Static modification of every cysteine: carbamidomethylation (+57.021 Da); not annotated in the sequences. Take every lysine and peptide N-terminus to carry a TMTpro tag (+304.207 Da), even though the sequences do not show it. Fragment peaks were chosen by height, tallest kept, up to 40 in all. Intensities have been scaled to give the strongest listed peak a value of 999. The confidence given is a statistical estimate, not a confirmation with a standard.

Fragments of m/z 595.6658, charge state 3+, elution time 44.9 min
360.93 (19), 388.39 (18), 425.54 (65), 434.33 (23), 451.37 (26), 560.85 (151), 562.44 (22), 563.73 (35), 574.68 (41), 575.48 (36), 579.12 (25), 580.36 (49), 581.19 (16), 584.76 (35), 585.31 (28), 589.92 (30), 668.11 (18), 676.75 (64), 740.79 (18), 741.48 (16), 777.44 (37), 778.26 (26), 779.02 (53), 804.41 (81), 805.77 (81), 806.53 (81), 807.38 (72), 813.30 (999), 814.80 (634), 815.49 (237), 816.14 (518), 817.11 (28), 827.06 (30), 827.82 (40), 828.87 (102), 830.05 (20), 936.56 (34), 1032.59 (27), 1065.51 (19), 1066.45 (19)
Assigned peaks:
ion	m/z
y4(2+)	425.54
b1	434.33
b2	562.44
b8(2+)	805.77
b5	936.56
b6	1065.51
Match: EQMNEELKR (confidence 90%)
PTMs: only the fixed ones
Elemental formula: C63[13C]14H131N17[15N]4O24S
Calculated monoisotopic mass: 1783.9748 Da
Mass error: +0.5 ppm
From protein: Potassium voltage-gated channel subfamily B member 1 (Kcnb1, Q03717)
Residues: 142-150
Observed mass: 1783.976 Da

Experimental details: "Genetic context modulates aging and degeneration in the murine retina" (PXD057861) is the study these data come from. The sample material stems from Mus musculus. Sample conditions: material: retina; mixed conditions: nine mouse strains at 4, 12 and 18 months, both sexes, plus pooled carrier channel. Protease: trypsin. Fragmentation by CID; spectra measured on Orbitrap Eclipse. Fragment tolerance: 0.5 m/z.